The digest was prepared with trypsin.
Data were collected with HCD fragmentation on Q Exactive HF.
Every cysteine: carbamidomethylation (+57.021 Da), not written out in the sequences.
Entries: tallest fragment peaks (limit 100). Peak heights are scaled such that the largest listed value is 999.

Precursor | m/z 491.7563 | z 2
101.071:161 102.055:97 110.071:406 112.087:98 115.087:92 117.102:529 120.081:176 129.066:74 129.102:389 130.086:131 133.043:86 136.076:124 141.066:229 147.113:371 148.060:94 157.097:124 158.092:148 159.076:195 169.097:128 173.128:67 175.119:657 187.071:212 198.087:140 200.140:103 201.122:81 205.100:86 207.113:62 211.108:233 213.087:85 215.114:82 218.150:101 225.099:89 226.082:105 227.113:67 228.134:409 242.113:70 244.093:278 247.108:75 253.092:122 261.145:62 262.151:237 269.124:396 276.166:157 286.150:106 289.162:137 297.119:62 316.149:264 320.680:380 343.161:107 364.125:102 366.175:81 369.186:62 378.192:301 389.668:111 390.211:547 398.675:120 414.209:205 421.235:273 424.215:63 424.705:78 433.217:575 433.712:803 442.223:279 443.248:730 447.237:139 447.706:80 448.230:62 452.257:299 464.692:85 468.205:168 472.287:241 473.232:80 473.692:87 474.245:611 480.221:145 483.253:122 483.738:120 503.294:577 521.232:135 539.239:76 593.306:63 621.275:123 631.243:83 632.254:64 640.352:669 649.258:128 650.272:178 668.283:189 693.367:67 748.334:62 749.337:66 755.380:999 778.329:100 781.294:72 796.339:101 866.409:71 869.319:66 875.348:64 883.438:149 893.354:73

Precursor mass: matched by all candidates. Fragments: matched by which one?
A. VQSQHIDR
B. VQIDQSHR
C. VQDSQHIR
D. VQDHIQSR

VQDHIQSR, labeled D.

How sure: 99%
Fragment matches: 175.119 is y1, 262.151 is y2, 390.211 is y3, 503.294 is y4, 640.352 is y5, 320.680 is y5 2+, 755.380 is y6, 378.192 is y6 2+, 883.438 is y7, 442.223 is y7 2+, 228.134 is b2, 343.161 is b3, 480.221 is b4, 593.306 is b5, 158.092 is y1-NH3, 369.186 is y6-H2O 2+, 866.409 is y7-NH3, 433.217 is y7-H2O 2+, 433.712 is y7-NH3 2+, 211.108 is b2-NH3, 200.140 is a2, 225.099 is internal DH-CO, 244.093 is internal QD, 253.092 is internal DH, 366.175 is internal DHI, 101.071 is Q immonium, 110.071 is H immonium, 112.087 is R-NH3 immonium